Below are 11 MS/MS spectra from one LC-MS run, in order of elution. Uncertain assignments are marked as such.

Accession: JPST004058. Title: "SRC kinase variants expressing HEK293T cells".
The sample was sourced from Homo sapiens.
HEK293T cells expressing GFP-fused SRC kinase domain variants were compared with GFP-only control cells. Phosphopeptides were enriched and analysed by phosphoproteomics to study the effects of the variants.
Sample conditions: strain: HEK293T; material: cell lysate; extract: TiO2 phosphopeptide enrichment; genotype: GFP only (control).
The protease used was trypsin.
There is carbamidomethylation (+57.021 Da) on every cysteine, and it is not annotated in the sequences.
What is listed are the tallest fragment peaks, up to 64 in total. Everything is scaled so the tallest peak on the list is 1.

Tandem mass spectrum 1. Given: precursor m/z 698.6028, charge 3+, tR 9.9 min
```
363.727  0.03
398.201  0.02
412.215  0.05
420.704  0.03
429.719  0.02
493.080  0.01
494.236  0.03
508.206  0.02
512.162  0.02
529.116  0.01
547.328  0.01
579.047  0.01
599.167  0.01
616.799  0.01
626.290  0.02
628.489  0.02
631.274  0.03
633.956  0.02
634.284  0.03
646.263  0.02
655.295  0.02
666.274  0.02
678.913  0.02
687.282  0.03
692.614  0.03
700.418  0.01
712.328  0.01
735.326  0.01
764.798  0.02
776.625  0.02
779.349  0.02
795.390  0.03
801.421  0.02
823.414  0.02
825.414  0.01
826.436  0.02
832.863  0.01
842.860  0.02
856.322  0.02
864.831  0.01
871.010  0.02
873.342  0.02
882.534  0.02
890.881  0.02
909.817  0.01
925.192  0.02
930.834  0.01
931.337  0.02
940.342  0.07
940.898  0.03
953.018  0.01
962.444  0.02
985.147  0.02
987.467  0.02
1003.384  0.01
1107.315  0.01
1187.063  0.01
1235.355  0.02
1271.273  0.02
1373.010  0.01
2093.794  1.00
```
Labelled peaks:
420.704,y8-H2O++
429.719,y8++
494.236,y9++
909.817,b16++
987.467,y9
1107.315,b9
Plausible peptides:
1) S[Phospho]KPS[Phospho]SSEEDEGPGDKQEK - 15%
2) S[Phospho]KPSS[Phospho]SEEDEGPGDKQEK - 15%
3) S[Phospho]KPSSS[Phospho]EEDEGPGDKQEK - 15%
4) SKPS[Phospho]SS[Phospho]EEDEGPGDKQEK - 5%
5) something unlisted - 50%
The fragments leave the site open.

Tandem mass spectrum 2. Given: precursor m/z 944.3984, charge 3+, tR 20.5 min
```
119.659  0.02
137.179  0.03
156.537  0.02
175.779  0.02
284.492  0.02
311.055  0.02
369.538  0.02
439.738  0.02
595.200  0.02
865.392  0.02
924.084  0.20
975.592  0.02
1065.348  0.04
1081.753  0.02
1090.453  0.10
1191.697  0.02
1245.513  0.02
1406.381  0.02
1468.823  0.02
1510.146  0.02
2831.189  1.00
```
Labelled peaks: no ion series assigned
Plausible peptides: no confident match

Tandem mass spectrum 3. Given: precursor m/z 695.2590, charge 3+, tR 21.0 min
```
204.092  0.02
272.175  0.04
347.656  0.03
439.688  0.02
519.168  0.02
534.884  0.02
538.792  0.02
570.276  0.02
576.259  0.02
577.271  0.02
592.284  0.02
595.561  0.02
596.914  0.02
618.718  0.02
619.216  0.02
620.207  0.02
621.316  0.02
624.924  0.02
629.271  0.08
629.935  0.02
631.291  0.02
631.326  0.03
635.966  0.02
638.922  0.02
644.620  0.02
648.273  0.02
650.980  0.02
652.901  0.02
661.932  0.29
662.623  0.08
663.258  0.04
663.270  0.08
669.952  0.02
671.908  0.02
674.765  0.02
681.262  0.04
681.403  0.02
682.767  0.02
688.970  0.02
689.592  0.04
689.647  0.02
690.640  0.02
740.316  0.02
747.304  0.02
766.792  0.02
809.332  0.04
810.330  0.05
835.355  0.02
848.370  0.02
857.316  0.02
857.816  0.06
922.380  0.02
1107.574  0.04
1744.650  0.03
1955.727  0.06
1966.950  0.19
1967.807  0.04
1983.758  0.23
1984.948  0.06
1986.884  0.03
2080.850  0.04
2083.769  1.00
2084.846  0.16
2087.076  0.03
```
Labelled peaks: no ion series assigned
Plausible peptides: no confident match

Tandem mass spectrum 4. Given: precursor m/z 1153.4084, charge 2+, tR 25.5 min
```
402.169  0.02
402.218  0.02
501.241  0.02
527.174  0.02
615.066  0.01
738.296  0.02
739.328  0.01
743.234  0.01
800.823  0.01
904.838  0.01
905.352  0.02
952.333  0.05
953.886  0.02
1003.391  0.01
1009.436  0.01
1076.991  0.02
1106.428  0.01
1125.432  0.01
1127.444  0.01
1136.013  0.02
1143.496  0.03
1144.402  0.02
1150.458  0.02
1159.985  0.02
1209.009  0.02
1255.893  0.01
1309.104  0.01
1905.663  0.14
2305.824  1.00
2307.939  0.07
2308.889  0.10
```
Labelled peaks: no ion series assigned
Plausible peptides: unknown

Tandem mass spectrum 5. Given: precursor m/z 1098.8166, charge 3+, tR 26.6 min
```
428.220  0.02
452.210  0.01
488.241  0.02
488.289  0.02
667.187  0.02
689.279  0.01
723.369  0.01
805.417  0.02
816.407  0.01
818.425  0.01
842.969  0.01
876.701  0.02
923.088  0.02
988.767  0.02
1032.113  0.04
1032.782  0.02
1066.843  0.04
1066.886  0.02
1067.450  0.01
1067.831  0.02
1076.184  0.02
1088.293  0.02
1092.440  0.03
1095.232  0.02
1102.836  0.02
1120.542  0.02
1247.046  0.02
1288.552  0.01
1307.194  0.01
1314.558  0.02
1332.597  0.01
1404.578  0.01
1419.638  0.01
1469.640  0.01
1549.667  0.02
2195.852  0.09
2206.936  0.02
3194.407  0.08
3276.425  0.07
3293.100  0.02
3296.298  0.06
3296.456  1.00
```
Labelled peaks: no ion series assigned
Plausible peptides: not identified

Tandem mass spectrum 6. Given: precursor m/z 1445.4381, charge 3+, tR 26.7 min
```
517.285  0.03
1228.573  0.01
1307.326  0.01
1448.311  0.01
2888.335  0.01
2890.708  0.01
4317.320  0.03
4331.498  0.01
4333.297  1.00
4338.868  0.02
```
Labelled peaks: no ion series assigned
Plausible peptides: unassigned

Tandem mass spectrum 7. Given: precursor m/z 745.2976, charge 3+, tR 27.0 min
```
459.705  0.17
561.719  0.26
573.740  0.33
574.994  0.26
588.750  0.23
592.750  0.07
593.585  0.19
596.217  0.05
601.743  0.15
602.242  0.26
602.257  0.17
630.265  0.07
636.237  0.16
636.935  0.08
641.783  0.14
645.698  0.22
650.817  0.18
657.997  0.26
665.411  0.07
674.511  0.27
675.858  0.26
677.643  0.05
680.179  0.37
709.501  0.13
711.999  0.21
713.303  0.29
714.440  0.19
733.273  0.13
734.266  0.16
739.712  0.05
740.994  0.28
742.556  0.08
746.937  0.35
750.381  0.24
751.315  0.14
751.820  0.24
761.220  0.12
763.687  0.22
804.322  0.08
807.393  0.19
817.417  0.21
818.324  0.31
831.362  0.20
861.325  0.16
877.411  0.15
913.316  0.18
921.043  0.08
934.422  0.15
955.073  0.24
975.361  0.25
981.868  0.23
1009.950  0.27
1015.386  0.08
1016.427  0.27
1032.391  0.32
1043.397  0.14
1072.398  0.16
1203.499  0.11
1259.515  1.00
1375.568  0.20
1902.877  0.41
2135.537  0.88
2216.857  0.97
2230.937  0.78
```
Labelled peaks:
592.750,b12-H2O++
601.743,b12++
602.242,y4
630.265,b13++
733.273,y5
751.315,b16++
751.820,b16++ isotope
861.325,y6
975.361,b10
981.868,b19++
1015.386,y9-NH3
1032.391,y9
1072.398,b11-NH3
1259.515,b13
Plausible peptides:
1) HSM[Oxidation]GPGGYGDNLGGGQMY[Phospho]SPR - 65%
2) HSM[Oxidation]GPGGYGDNLGGGQMYS[Phospho]PR - 25%
The fragments leave the site open.
Source protein: Pre-B-cell leukemia transcription factor 2 (PBX2, P40425)

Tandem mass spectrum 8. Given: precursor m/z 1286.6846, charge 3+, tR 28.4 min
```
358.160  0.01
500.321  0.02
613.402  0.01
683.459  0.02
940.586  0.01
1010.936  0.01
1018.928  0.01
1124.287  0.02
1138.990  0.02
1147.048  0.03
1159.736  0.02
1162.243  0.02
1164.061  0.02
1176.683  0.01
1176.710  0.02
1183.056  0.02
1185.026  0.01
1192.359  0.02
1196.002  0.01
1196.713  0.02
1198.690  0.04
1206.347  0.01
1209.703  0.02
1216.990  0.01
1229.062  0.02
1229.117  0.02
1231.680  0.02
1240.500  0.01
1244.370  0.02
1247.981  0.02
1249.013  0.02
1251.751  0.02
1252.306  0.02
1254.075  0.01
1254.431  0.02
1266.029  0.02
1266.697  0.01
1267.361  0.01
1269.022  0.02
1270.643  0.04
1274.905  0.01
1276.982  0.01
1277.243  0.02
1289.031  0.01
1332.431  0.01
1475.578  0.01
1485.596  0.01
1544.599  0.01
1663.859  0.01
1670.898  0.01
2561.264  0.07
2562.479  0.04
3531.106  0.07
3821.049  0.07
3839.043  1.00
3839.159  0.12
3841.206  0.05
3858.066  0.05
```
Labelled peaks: no ion series assigned
Plausible peptides: unidentified

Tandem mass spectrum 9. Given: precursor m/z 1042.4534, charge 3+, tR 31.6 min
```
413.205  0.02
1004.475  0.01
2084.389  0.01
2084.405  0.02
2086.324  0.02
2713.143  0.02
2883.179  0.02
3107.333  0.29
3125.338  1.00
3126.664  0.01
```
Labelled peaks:
413.205,b4
2713.143,y24
3125.338,precursor
Plausible peptides:
1) EPSVPASCAVSATYERS[Phospho]PS[Phospho]PAHLPDDPK - 20%
2) EPSVPAS[Phospho]CAVSATYERSPS[Phospho]PAHLPDDPK - 5%
3) EPSVPAS[Phospho]CAVSATYERS[Phospho]PSPAHLPDDPK - 5%
4) EPSVPASCAVS[Phospho]ATYERSPS[Phospho]PAHLPDDPK - 5%
5) something unlisted - 65%
The fragments leave the site open.

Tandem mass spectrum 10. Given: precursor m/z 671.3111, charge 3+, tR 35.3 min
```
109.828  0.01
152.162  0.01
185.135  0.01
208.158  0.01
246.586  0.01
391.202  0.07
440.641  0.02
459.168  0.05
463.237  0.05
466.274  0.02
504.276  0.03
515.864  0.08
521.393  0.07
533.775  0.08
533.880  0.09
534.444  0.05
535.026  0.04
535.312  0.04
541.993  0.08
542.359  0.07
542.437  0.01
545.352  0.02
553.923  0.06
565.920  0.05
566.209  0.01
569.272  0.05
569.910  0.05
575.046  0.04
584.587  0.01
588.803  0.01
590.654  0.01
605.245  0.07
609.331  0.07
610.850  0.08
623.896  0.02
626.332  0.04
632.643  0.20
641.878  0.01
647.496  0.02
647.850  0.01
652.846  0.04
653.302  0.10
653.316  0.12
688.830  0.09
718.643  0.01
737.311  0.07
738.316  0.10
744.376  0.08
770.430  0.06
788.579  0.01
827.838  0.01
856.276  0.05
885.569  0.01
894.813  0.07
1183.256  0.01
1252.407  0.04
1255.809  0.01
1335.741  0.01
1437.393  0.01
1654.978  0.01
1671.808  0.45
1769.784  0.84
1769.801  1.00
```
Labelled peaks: no ion series assigned
Plausible peptides: unidentified

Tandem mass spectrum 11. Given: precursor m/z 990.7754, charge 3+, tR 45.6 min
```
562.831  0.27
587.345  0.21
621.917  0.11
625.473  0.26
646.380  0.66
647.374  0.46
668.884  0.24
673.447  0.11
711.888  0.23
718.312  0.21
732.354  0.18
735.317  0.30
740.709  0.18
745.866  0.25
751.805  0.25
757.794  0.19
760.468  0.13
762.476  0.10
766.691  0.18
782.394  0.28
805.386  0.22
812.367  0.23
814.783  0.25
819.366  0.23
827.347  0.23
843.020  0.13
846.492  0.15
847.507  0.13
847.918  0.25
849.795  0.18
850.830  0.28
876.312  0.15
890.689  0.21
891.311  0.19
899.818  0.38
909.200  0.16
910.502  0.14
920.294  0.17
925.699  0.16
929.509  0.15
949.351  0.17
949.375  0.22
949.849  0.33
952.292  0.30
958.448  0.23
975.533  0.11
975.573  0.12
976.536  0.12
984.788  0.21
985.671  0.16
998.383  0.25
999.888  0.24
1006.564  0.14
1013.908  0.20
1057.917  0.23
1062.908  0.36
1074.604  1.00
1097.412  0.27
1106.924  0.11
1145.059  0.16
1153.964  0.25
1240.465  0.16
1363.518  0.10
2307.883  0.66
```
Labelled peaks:
587.345,y11++
646.380,y6
846.492,y8
849.795,b13++
975.533,y9
976.536,y9 isotope
998.383,b16++
1013.908,b17-H3PO4++
1062.908,b17++
1074.604,y10
1097.412,b18-H2O++
1153.964,b19-H2O++
2307.883,b19-NH3
Plausible peptides:
1) T[Phospho]LFEDRDS[Phospho]DSQDEVVVESLPTTSIK - 40%
2) T[Phospho]LFEDRDSDS[Phospho]QDEVVVESLPTTSIK - 30%
3) TLFEDRDS[Phospho]DS[Phospho]QDEVVVESLPTTSIK - 15%
The fragments leave the site open.
Source protein: Ankyrin repeat domain-containing protein 26 (ANKRD26, Q9UPS8)